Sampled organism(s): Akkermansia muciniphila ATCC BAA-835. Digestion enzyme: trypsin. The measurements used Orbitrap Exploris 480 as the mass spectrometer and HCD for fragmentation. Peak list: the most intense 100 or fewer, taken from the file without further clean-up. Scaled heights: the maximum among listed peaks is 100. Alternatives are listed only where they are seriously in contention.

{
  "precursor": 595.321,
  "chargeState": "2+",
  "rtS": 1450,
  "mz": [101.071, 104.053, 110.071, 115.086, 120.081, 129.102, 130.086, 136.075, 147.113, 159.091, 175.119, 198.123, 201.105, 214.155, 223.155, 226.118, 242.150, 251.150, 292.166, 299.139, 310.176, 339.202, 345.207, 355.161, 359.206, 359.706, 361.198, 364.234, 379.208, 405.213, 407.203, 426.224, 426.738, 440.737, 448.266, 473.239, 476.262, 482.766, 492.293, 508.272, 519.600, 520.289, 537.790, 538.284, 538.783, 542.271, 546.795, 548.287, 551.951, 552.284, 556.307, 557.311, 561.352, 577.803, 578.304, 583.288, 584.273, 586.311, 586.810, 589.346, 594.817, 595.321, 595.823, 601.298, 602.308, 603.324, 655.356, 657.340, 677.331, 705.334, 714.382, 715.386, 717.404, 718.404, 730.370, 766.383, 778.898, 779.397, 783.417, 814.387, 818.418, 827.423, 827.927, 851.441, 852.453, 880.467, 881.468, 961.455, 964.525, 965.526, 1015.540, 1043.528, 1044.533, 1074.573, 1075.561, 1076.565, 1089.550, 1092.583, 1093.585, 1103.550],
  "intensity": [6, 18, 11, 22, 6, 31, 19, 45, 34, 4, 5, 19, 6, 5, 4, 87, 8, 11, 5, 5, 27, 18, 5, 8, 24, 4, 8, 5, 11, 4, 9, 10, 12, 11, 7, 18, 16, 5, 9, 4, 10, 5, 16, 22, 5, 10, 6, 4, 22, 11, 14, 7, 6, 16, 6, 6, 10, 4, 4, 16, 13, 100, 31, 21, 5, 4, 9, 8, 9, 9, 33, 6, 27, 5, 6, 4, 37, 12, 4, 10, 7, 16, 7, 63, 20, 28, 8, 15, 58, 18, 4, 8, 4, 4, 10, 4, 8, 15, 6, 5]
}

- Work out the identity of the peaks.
  101.07 Q immonium
110.07 H immonium
129.10 y1-H2O
130.09 y1-NH3
136.08 Y immonium
147.11 y1
198.12 a2
214.16 internal QI-CO
223.16 internal IH-CO
226.12 b2
242.15 internal QI
251.15 internal IH
292.17 y2-H2O
310.18 y2
339.20 b3
359.21 b6 2+
359.71 b6 2+ isotope
364.23 internal IHL
379.21 internal QIH
405.21 internal LQY
426.22 y6 2+
440.74 b7 2+
448.27 a4
473.24 y3
476.26 b4
482.77 y7 2+
492.29 internal QIHL
538.28 y8-NH3 2+
538.78 y8-NH3 2+ isotope
542.27 internal HLQY
546.80 y8 2+
561.35 a5
583.29 y4-H2O
584.27 y4-NH3
586.31 precursor-H2O 2+
586.81 precursor-NH3 2+
589.35 b5
595.32 precursor 2+
595.82 precursor 2+ isotope
601.30 y4
714.38 y5
715.39 y5 isotope
717.40 b6
718.40 b6 isotope
851.44 y6
880.47 b7
881.47 b7 isotope
964.53 y7
965.53 y7 isotope
1015.54 a8
1043.53 b8
1044.53 b8 isotope
1075.56 y8-NH3
1076.57 y8-NH3 isotope
1092.58 y8
1093.59 y8 isotope

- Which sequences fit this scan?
  PQIHLQYYK
Confidence in the match: very strong, 99%

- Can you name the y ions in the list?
  y1, y2, y3, y4, y5, y6, y7 and y8.

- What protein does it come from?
  Small ribosomal subunit protein bS6 (rpsF, B2UL25), residues 83 to 91.